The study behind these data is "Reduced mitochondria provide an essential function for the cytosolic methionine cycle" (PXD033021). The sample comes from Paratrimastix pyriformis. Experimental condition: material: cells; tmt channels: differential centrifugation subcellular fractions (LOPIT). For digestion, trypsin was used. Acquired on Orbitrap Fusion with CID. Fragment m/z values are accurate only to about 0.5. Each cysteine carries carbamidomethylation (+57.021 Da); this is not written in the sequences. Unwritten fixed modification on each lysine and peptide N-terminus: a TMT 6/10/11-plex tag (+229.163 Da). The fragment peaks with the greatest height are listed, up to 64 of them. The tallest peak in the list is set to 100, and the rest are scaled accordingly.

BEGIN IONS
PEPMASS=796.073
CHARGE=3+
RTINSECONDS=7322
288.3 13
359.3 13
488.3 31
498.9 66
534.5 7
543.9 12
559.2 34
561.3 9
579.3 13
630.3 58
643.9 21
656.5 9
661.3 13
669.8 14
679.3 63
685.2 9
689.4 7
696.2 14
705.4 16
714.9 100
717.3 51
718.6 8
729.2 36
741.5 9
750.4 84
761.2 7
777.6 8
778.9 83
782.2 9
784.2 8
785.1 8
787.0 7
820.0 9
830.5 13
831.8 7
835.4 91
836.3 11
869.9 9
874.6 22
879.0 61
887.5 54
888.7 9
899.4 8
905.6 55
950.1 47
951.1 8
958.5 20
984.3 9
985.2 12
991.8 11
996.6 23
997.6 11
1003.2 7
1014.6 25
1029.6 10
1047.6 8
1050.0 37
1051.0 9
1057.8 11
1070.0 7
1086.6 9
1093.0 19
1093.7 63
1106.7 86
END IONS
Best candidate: EQAQAEAEAEAAAGLSAAEAIR
ID confidence: high
Formula: C96[13C]4H165N28[15N]O38
Matched intensity: 66%
Cleavages seen: 11 of 21
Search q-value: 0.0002
Source protein: SET and MYND domain-containing protein (PAPYR_5895, A0ABQ8UGG0)
What each peak is: b12^2 = 714.9, b15^2 = 835.4, b21^2 = 1106.7, b13^2 = 750.4, b14^2 = 778.9, b11^2 = 679.3, b16^2 = 879.0, y6 = 630.3, b17-H2O^2 = 905.6, y9 = 887.5, y7 = 717.3, b18^2 = 950.1, b20^2 = 1050.0, y5 = 559.2, y4 = 488.3, y21^2 or b19^2 = 1014.6, y10 = 958.5, y3 or b1 = 359.3, y8 = 830.5, y2 = 288.3, y11 = 1029.6, b13-H2O^2 = 741.5, y9 isotope = 888.7, b16-H2O^2 = 869.9, b8 = 1086.6